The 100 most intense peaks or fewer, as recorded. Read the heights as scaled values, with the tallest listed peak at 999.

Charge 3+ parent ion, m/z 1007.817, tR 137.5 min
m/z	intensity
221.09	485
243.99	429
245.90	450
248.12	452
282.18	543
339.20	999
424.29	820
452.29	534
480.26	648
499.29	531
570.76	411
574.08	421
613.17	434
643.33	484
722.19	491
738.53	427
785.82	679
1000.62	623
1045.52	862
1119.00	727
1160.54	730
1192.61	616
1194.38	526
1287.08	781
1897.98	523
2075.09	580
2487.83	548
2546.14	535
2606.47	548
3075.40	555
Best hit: VAPALGLYGANTM[+15.9949]EQTEVDHWLEFSAR (prob. 0.60) or other (prob. 0.40)
Neutral mass: 3020.429 Da
Fragment matches:
ion	m/z
y4	480.26
y8	1045.52
y9 +D	1160.54
y19 2+	1119.00
b4	339.20
b5 +L	452.29
a5	424.29
int. PAL	282.18

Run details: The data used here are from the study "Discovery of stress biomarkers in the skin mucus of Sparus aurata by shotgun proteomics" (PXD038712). The origin of the sample is Sparus aurata. Experimental condition: material: skin mucus; treatment: hypoxia. Proteins were cut into peptides with trypsin. Recorded on Q Exactive.